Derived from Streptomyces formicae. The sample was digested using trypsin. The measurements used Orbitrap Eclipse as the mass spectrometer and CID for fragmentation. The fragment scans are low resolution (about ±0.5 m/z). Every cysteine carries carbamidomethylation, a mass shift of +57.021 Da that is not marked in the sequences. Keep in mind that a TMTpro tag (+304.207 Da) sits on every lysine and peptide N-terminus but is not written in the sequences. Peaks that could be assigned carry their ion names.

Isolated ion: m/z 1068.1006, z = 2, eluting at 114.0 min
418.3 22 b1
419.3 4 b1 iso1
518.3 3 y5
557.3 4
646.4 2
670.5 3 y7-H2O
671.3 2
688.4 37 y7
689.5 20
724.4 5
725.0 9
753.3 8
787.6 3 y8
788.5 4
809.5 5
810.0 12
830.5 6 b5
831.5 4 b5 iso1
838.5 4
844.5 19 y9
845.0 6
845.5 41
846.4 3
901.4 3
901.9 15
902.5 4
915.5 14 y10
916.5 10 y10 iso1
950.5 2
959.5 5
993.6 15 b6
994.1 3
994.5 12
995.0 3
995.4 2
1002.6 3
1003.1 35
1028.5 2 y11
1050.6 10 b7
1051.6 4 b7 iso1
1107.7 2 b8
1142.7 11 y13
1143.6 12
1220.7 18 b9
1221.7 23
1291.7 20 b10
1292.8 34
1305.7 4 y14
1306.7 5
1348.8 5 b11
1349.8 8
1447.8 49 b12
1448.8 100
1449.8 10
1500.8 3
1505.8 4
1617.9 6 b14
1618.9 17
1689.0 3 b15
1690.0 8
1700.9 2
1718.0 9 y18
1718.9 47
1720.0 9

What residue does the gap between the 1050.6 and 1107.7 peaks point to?
That is a gap of 57.1, so it matches glycine (G) (residue mass 57.0).

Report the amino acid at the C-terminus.
Residue: leucine or isoleucine (L/I).

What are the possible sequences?
LPSDLYGGLAGVGLALDSL
P(correct): 0.99

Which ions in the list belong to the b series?
b1, b5, b6, b7, b8, b9, b10, b11, b12, b14 and b15.

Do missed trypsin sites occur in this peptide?
No site was missed.

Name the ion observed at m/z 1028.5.
Peak m/z 1028.5 -> y11: the last 11 residues (LAGVGLALDSL), charge 1+.